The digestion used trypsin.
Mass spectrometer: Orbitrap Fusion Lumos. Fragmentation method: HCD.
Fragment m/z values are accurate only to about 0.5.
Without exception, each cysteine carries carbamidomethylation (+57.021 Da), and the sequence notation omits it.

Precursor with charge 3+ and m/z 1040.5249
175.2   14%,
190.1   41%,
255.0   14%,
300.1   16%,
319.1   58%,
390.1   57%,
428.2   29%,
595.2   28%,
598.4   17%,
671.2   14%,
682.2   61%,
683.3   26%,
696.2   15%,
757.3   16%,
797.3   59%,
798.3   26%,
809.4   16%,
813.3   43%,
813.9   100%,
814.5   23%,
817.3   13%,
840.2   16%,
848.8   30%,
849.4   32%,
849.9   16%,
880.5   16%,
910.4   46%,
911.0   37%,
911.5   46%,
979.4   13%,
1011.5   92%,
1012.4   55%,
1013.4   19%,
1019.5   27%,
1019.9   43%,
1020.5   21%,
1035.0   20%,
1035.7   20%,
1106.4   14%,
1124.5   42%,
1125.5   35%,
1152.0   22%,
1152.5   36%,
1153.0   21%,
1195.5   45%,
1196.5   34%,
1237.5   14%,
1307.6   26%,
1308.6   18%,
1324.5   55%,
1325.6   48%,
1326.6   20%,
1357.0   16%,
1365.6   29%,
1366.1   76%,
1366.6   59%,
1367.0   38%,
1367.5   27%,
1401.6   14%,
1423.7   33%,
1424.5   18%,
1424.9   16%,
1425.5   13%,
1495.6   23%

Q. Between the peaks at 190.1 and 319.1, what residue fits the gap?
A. A difference of 129.0 is observed; it matches glutamate (E), residue mass 129.0.

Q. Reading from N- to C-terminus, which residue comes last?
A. Arginine (R).

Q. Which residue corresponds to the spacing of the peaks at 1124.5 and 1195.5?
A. The spacing of 71.0 matches alanine (A), whose residue mass is 71.0.

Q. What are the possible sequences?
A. (ac)-M(ox)EAPTTQPVKQENLAVEALTLDSPWHR
Confidence: 0.99

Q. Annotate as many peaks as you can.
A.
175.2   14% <n/a>,
190.1   41% <b1>,
255.0   14% <n/a>,
300.1   16% <n/a>,
319.1   58% <b2>,
390.1   57% <b3>,
428.2   29% <n/a>,
595.2   28% <y4>,
598.4   17% <y10(2+)>,
671.2   14% <b6-H2O>,
682.2   61% <y5>,
683.3   26% <y5+i>,
696.2   15% <n/a>,
757.3   16% <b13(2+)>,
797.3   59% <y6>,
798.3   26% <y6+i>,
809.4   16% <n/a>,
813.3   43% <n/a>,
813.9   100% <b14(2+)>,
814.5   23% <n/a>,
817.3   13% <b7>,
840.2   16% <n/a>,
848.8   30% <n/a>,
849.4   32% <b15(2+)>,
849.9   16% <n/a>,
880.5   16% <n/a>,
910.4   46% <y7>,
911.0   37% <y24(3+)>,
911.5   46% <n/a>,
979.4   13% <n/a>,
1011.5   92% <y8>,
1012.4   55% <y8+i>,
1013.4   19% <n/a>,
1019.5   27% <n/a>,
1019.9   43% <n/a>,
1020.5   21% <n/a>,
1035.0   20% <n/a>,
1035.7   20% <n/a>,
1106.4   14% <y9-H2O>,
1124.5   42% <y9>,
1125.5   35% <y9+i>,
1152.0   22% <n/a>,
1152.5   36% <y20(2+)>,
1153.0   21% <n/a>,
1195.5   45% <y10>,
1196.5   34% <y10+i>,
1237.5   14% <n/a>,
1307.6   26% <y11-NH3>,
1308.6   18% <y11-NH3+i>,
1324.5   55% <y11>,
1325.6   48% <y11+i>,
1326.6   20% <n/a>,
1357.0   16% <n/a>,
1365.6   29% <n/a>,
1366.1   76% <y24(2+)>,
1366.6   59% <n/a>,
1367.0   38% <n/a>,
1367.5   27% <n/a>,
1401.6   14% <y25(2+)>,
1423.7   33% <y12>,
1424.5   18% <y12+i>,
1424.9   16% <n/a>,
1425.5   13% <n/a>,
1495.6   23% <b13-NH3>

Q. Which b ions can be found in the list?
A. b1, b2, b3, b7, b13, b14 and b15.

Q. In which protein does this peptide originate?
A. Zinc finger protein 444 (Zfp444, Q3TDV8), residues 1 to 27.

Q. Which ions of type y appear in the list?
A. y4, y5, y6, y7, y8, y9, y10, y11, y12, y20, y24 and y25.

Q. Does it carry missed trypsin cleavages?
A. Cleavage was missed after K10, for a total of 1.